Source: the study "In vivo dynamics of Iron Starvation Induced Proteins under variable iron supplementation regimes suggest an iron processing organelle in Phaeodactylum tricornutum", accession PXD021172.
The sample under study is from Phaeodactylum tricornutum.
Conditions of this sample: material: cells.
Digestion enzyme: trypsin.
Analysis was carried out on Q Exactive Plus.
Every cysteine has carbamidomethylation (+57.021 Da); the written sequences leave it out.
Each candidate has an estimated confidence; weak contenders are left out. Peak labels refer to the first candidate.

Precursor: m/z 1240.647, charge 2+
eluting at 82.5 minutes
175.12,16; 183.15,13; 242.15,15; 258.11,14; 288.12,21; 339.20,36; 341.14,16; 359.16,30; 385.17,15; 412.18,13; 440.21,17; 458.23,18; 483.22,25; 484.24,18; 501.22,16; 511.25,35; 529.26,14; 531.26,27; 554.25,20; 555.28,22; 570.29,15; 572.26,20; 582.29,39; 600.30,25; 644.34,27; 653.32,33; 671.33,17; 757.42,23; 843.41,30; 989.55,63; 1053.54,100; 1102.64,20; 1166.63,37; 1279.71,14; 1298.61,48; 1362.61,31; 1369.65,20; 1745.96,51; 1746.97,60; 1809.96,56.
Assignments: {"y4": 570.29, "y6": 843.41, "y8": 1053.54, "y9": 1166.63, "y10": 1279.71, "y16": 1809.96, "b3": 288.12, "b4": 359.16, "b5": 458.23, "b6": 529.26, "b7": 600.30, "b8": 671.33, "y8-CH4SO": 989.55, "y16-CH4SO": 1745.96, "b4-H2O": 341.14, "b5-H2O": 440.21, "b6-H2O": 511.25, "b7-H2O": 582.29, "b8-H2O": 653.32, "internal AVA": 242.15, "internal EGA": 258.11, "internal PFGSAA": 531.26, "y16-CH4SO M+1": 1746.97}
Assignment: TEGAVAAAPFGSAAILPISWM[Oxidation]YIK 0.90
Modifications: oxidation on M21; Calculated mass: 2479.2821 Da; Explained intensity: 66%; Bonds covered: 11 of 23; Source protein: Glycine cleavage system P protein (GDCP, B7G5Z8); Species: Phaeodactylum tricornutum; Stretches of unproven order: T1-G3, P9-A14, P17-I18, S19-W20, M21-K24